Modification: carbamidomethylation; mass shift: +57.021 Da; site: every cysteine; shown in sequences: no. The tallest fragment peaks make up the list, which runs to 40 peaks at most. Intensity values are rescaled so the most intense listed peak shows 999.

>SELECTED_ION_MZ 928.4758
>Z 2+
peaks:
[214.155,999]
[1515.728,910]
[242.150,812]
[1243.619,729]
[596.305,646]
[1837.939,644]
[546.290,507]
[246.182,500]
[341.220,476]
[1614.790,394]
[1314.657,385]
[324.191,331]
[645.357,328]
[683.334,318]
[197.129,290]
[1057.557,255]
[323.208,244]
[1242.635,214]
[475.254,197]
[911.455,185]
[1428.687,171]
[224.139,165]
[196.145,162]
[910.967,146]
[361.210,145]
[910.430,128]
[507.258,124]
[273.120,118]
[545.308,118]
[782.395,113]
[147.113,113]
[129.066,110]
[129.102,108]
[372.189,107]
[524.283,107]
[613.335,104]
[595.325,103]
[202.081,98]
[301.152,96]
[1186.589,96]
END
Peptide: QIVSNAGEEPSVVANN[Deamidated]VK
Estimated confidence: high, 98%
Alternative assignments: none found
Modifications: deamidation on N16 | Calculated mass: 1854.9323 Da | Bonds covered: 13 of 17 | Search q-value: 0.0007 | Neutral mass: 1854.937 Da | Residues whose order the peaks leave open: Q1-I2, E9-V12
Fragment annotation: [(129.07, "int(AG)"), (129.10, "y(1)-18"), (147.11, "y(1)"), (202.08, "int(SN)"), (214.16, "a(2)"), (224.14, "b(2)-18"), (242.15, "b(2)"), (246.18, "y(2)"), (273.12, "int(SNA)"), (301.15, "int(VSN)"), (323.21, "b(3)-18"), (324.19, "b(3)-17"), (341.22, "b(3)"), (361.21, "y(3)"), (372.19, "int(VSNA)"), (475.25, "y(4)"), (524.28, "b(5)-18"), (546.29, "y(5)"), (595.33, "b(6)-18"), (596.31, "b(6)-17"), (613.34, "b(6)"), (645.36, "y(6)"), (910.43, "b(9)-18"), (1057.56, "y(10)"), (1186.59, "y(11)"), (1243.62, "y(12)"), (1314.66, "y(13)"), (1428.69, "y(14)"), (1515.73, "y(15)"), (1614.79, "y(16)")]

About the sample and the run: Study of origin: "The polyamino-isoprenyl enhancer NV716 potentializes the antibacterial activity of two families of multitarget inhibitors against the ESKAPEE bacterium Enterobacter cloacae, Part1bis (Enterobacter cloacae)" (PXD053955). The sample is from Enterobacter cloacae. The sample: strain: ATCC 23355; material: cell lysate; extract: streptavidin enrichment of click-labelled proteins. Cleavage enzyme: trypsin. Spectra from Q Exactive Plus. Where isotope peaks gave a fragment's charge, it was converted to its singly charged m/z.